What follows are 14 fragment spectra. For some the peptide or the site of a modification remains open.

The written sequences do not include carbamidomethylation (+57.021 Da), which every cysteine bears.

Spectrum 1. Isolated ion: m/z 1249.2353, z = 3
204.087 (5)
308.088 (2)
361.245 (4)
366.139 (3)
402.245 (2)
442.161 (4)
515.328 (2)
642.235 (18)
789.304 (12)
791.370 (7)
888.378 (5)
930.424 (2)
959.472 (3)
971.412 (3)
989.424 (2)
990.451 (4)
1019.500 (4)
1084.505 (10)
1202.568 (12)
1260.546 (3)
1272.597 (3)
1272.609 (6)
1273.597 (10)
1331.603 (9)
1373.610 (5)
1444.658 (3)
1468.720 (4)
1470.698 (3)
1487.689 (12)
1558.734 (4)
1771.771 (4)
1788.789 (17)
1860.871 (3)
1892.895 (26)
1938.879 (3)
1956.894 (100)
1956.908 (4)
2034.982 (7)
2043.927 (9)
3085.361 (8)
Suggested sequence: WEDTVEKDQELAQESPP(ox)GMAGVENEDEAELNLR via the M+1 peak
Posterior probability: 0.80
Next best: WEDTVEKDQELAQESPPGM(ox)AGVENEDEAELNLR via the M+1 peak - 0.10
These differ only in where the modification sits.
Measured neutral mass: 3744.684 Da (M+1 peak)
Peak identities (best match):
y3 402.245
y4 515.328
y8 959.472
y10 1202.568
y11 1331.603
y13 1487.689
y14 1558.734
y17^2 930.424
y18 1956.894
y19 2043.927
b10 1260.546
b11 1373.610
b12 1444.658
b15 1788.789
y18-H2O 1938.879
b15-NH3 1771.771

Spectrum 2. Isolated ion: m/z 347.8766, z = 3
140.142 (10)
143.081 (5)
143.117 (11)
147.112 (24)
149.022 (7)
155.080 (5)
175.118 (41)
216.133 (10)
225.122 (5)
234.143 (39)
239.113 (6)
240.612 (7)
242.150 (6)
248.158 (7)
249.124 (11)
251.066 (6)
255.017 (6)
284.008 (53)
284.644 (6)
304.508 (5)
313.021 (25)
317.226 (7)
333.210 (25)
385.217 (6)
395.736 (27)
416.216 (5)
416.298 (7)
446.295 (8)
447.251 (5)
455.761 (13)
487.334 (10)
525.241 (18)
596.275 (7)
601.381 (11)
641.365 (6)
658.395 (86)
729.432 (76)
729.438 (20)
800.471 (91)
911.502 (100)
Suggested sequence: LQAAGNAVK(me)R
Posterior probability: 0.90
PTMs: methylation on K9; Precursor mass error: -1.1 ppm; Intensity explained: 48%; Measured neutral mass: 1040.608 Da; Order not fixed by the main ion series: L1-Q2
Peak identities:
y1 175.118
y2 317.226
y3 416.298
y4 487.334
y5 601.381
y6 658.395
y7 729.438
y8 800.471
b2 242.150
y6-NH3 641.365
y9-NH3 911.502
b2-NH3 225.122
internal AA 143.081

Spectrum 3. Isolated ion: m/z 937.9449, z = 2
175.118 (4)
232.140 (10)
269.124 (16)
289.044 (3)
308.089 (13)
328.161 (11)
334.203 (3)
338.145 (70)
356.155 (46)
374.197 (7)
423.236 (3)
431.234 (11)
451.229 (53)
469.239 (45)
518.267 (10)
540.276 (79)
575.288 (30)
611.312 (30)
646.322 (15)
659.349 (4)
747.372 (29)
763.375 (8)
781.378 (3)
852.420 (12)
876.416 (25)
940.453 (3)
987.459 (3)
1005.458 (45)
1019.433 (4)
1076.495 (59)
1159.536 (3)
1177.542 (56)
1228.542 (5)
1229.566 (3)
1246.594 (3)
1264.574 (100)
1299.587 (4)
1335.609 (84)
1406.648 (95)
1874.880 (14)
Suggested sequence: (+26)-AGNSLAASTAEETAGSAQGR
Posterior probability: 0.90
PTMs: an acetaldehyde adduct on the N-terminus; Precursor mass error: -0.7 ppm; Intensity explained: 94%; Measured neutral mass: 1873.875 Da; Order not fixed by the main ion series: A1-N3, A17-Q18
Peak identities:
y1 175.118
y2 232.140
y4 431.234
y5 518.267
y6 575.288
y7 646.322
y8 747.372
y9 876.416
y10 1005.458
y11 1076.495
y12 1177.542
y13 1264.574
y14 1335.609
y15 1406.648
b3 269.124
b4 356.155
b5 469.239
b6 540.276
b7 611.312
b13 1229.566
y12-H2O 1159.536
b4-H2O 338.145
b5-H2O 451.229
b9-H2O 781.378
b10-H2O 852.420
a4 328.161
p 1874.880

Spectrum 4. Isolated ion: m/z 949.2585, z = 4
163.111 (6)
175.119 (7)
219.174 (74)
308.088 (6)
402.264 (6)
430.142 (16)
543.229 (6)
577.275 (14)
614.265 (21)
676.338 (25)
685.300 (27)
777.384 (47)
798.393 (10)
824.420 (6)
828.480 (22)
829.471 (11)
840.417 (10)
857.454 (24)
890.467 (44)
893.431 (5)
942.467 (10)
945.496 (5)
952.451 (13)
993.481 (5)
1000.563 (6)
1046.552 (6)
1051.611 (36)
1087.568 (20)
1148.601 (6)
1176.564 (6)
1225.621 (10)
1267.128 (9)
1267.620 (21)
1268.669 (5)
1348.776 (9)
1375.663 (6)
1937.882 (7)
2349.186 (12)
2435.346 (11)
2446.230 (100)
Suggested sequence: DAPIVNK(me)VVTPLSPPTNLHLEANPDTGVLTVSWER
Posterior probability: 0.25
Next best: D(me)APIVNKVVTPLSPPTNLHLEANPDTGVLTVSWER - 0.05; another sequence or form - 0.70
These differ only in where the modification sits.
Measured neutral mass: 3793.005 Da
Peak identities (best match):
y1 175.119
y4 577.275
y5 676.338
y6 777.384
y7 890.467
y9 1046.552
y21 2349.186
y22 2446.230
y23^2 1267.128
b10 1051.611
b13 1348.776
b23 2435.346
y23^2 13C 1267.620

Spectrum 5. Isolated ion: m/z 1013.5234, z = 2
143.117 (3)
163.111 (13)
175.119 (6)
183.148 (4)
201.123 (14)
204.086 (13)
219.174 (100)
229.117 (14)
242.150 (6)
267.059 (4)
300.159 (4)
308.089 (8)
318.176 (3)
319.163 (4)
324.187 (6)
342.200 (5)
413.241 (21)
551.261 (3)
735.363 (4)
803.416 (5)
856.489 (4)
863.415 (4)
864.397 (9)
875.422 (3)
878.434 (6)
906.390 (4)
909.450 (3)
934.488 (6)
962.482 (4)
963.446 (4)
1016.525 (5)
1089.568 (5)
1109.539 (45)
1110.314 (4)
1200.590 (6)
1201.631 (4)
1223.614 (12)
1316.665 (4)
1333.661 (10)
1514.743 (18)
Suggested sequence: EVIAVYQLFVETTDVN(deam)GK
Posterior probability: 0.30
Next best: another sequence or form - 0.70
Measured neutral mass: 2025.032 Da
Peak identities:
y3 319.163
y7 735.363
y8 864.397
y9 963.446
y11 1223.614
y13 1514.743
b2 229.117
b3 342.200
b4 413.241
b7 803.416
y12-H2O 1333.661
b3-H2O 324.187
a2 201.123

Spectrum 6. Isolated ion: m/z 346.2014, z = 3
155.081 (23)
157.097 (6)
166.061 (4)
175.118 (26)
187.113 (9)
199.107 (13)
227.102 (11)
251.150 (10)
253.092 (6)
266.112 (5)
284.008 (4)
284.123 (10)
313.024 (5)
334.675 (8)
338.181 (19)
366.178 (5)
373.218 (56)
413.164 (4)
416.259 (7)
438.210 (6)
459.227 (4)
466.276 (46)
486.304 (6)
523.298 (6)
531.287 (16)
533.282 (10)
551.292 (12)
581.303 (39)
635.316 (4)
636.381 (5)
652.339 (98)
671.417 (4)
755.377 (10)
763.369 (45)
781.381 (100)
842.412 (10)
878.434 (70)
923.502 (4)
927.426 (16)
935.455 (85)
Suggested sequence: LHN(deam)GKLPTR
Posterior probability: 0.98
PTMs: deamidation on N3; Precursor mass error: -0.2 ppm; Intensity explained: 20%; Measured neutral mass: 1035.582 Da; Order not fixed by the main ion series: G4-K5, P7-T8
Peak identities:
y1 175.118
y3 373.218
y3^2 187.113
y4 486.304
y6 671.417
y8 923.502
b2 251.150
b3 366.178
b5 551.292
b5-H2O 533.282
a3 338.181
a5 523.298

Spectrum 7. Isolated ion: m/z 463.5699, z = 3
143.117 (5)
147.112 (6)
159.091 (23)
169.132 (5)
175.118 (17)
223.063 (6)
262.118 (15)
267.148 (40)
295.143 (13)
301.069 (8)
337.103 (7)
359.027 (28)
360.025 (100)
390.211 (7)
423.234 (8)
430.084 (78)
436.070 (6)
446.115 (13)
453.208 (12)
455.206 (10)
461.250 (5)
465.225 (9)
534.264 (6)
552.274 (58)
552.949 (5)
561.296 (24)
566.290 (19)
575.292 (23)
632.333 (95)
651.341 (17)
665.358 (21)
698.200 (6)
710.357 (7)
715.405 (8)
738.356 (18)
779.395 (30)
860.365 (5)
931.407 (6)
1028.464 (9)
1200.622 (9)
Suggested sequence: K(me)GNFNYVEFTR
Posterior probability: 0.90
PTMs: methylation on K1; Precursor mass error: -0.4 ppm; Intensity explained: 20%; Measured neutral mass: 1387.688 Da; Order not fixed by the main ion series: K1-F4, F9-T10
Peak identities:
y1 175.118
y3 423.234
y4 552.274
y5 651.341
b4 461.250
b5 575.292
b6 738.356
y4-H2O 534.264
a6 710.357

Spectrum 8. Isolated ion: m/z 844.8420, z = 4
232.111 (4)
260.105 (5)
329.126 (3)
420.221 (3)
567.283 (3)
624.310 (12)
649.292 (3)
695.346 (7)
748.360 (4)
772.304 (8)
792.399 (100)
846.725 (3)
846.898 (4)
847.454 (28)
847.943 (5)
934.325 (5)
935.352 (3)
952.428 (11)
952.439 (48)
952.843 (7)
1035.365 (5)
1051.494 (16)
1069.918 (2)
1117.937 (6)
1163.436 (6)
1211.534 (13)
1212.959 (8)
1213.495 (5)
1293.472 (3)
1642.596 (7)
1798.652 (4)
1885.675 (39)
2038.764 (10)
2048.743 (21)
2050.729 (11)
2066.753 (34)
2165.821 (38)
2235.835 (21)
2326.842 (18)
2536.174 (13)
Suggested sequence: DRPCQN(deam)GGQCHDSESSSYVCVCPAGFTGSR
Posterior probability: 0.85
Next best: another sequence or form - 0.15
PTMs: deamidation on N6; Precursor mass error: -0.3 ppm; Intensity explained: 65%; Measured neutral mass: 3375.339 Da; Order not fixed by the main ion series: D1-N6, G7-E14, S15-Y18, T27-R30
Peak identities:
y4 420.221
y5 567.283
y6 624.310
y7 695.346
y8 792.399
y9 952.428
y10 1051.494
y11 1211.534
b6 772.304
b14 1642.596
b18 2066.753
b19 2165.821
b20^2 1163.436
b21^2 1212.959
b11-H2O 1293.472
b16-H2O 1798.652
b17-H2O 1885.675
b18-H2O 2048.743
a18 2038.764
internal VC-CO 232.111
internal VC 260.105
internal CPA 329.126

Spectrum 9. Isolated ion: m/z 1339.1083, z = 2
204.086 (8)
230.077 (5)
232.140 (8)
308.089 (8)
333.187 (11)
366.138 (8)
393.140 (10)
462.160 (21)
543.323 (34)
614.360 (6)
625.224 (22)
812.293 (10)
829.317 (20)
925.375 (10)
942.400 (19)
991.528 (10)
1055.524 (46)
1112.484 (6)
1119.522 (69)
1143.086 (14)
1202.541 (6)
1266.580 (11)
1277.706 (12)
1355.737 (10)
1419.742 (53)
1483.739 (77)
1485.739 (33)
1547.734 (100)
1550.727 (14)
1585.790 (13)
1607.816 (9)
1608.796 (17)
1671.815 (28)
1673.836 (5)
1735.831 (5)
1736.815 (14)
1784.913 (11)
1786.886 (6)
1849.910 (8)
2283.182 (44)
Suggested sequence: NDYSYWLSTPALM(ox)PM(ox)NM(ox)APITGR
Posterior probability: 0.25
Next best: NDYSYWLSTPALM(ox)P(ox)MNM(ox)APITGR - 0.10; NDYSYWLSTPALM(ox)P(ox)M(ox)NMAPITGR - 0.05; another sequence or form - 0.60
These differ only in where the modification sits.
Measured neutral mass: 2676.202 Da
Peak identities (best match):
y2 232.140
y3 333.187
y5 543.323
y6 614.360
y10 1119.522
y14 1547.734
b2 230.077
b3 393.140
b6 829.317
b7 942.400
y10-CH4SO 1055.524
y14-CH4SO 1483.739
y16-CH4SO 1671.815
b4-H2O 462.160
b5-H2O 625.224
b6-NH3 812.293
b7-NH3 925.375

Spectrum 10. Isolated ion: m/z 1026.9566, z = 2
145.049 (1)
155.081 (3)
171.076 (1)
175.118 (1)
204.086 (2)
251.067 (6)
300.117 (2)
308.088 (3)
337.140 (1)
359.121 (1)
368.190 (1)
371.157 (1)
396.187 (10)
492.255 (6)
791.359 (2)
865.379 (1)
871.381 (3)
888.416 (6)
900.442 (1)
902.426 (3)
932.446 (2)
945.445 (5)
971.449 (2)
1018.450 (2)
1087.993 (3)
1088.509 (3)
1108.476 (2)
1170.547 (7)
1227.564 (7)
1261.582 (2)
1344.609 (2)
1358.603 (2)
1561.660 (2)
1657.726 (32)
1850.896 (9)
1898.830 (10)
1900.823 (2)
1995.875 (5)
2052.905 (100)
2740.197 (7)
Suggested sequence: GPP(ox)GAP(ox)GEMGPQGPP(ox)GEP(ox)GFR
Posterior probability: 0.70
Next best: another sequence or form - 0.30
Measured neutral mass: 2051.899 Da
Peak identities:
y1 175.118
y4 492.255
y7 791.359
y8 888.416
y9 945.445
y11 1170.547
y12 1227.564
y13 1358.603
y16 1657.726
y19 1898.830
y20 1995.875
b2 155.081
b5 396.187
b12 1108.476
b17 1561.660
y8-NH3 871.381
a5 368.190
p-NH3^2 1018.450
p 2052.905
internal P(ox)G 171.076
internal P(ox)GE 300.117
internal AP(ox)GE 371.157

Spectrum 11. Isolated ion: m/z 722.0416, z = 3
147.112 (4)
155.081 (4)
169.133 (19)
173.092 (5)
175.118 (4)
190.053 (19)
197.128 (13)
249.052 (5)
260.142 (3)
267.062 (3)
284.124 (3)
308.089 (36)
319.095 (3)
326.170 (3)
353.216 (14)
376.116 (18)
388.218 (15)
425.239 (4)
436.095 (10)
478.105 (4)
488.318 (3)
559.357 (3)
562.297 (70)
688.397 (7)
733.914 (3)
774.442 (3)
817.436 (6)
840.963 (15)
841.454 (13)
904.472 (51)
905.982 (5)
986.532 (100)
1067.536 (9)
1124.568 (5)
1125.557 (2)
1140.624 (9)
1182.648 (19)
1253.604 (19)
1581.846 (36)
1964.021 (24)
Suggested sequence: AEGPEVDVNLPK(me)ADVDISGPK
Posterior probability: 0.25
Next best: AEGPEVDVNLPKAD(me)VDISGPK - 0.05; AEGPEVDVNLPKADVD(me)ISGPK - 0.05; another sequence or form - 0.65
These differ only in where the modification sits.
Measured neutral mass: 2163.103 Da
Peak identities (best match):
y1 147.112
y4 388.218
y11 1140.624
y14^2 733.914
y15 1581.846
y16^2 840.963
y19 1964.021
y11-NH3^2 562.297
a2 173.092
internal EGP 284.124
internal PEV 326.170

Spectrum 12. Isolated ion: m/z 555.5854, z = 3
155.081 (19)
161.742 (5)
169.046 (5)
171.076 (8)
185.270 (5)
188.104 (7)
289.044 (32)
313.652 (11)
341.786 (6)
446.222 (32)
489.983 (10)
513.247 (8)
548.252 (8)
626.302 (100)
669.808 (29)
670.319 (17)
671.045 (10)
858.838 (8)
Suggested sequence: GPDGPP(ox)GFP(ox)GQP(ox)GSHGR
Posterior probability: 0.35
Next best: another sequence or form - 0.65
Measured neutral mass: 1663.734 Da
Peak identities:
y5 513.247
y6 626.302
y6^2 313.652
y13^2 669.808
b2 155.081
internal P(ox)G 171.076

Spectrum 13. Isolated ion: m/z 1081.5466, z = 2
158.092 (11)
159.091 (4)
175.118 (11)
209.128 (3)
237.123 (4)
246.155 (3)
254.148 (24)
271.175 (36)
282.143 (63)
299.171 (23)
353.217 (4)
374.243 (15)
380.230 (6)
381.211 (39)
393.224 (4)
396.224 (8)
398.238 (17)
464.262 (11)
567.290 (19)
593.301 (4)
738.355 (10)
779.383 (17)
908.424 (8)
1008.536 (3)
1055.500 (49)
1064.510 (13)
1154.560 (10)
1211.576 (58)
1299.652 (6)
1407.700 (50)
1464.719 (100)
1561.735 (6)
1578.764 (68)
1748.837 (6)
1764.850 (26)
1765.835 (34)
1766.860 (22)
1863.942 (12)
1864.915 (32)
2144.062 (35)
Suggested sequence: unidentified
Measured neutral mass: 2161.079 Da

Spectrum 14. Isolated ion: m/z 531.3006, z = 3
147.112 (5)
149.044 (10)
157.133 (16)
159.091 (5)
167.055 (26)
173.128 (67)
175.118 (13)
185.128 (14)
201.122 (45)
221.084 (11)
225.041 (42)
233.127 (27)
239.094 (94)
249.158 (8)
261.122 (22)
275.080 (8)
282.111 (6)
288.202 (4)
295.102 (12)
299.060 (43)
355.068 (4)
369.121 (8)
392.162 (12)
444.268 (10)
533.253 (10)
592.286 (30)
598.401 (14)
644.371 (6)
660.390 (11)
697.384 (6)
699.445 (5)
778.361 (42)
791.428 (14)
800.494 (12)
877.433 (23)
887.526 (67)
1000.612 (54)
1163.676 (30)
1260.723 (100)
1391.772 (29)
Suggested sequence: TVMPYISTTPAK(me)LR
Posterior probability: 0.85
Next best: another sequence or form - 0.15
PTMs: methylation on K12; Precursor mass error: -0.2 ppm; Intensity explained: 53%; Measured neutral mass: 1590.880 Da; Order not fixed by the main ion series: T1-V2, P10-K12
Peak identities:
y1 175.118
y2 288.202
y5 598.401
y6 699.445
y7 800.494
y8 887.526
y8^2 444.268
y9 1000.612
y10 1163.676
y11 1260.723
y12 1391.772
b2 201.122
a2 173.128
internal PY-CO 233.127
internal PY 261.122
internal MPY 392.162

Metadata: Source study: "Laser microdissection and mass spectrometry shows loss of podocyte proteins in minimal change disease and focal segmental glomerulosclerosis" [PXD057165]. Sample origin: Homo sapiens. The digestion used trypsin. The peptides were measured on Q Exactive.